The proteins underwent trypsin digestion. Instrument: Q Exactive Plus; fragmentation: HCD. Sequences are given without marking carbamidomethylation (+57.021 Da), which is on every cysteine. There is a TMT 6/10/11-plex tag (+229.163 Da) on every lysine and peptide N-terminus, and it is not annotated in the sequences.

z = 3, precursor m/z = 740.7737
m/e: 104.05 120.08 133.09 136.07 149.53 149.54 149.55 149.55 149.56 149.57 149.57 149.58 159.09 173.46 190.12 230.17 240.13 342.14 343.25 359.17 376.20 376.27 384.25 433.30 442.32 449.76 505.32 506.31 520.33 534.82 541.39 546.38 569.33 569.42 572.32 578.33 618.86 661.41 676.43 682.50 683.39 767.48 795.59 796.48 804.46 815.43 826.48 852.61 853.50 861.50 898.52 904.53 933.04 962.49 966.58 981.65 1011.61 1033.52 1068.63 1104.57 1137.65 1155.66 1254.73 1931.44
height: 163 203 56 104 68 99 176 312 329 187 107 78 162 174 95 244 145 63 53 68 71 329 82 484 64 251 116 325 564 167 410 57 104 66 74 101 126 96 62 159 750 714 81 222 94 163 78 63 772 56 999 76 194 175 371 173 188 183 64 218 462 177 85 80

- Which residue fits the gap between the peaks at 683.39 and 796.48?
  Taking the difference yields 113.09, in agreement with leucine or isoleucine (L/I), residue mass 113.08.

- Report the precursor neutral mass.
  It comes to 2219.299 Da, via (m/z − 1.00728) × 3.

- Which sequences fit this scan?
  1) IVVPEMIGSVIGIYSGK (0.99)

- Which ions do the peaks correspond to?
  104.05 imm. M; 136.07 imm. Y; 230.17 whole tag; 343.25 b1; 376.27 y1; 433.30 y2; 442.32 b2; 520.33 y3; 541.39 b3; 683.39 y4; 767.48 b5; 796.48 y5; 853.50 y6; 898.52 b6; 966.58 y7; 1011.61 b7; 1068.63 b8; 1137.65 b9-H2O; 1155.66 b9; 1254.73 b10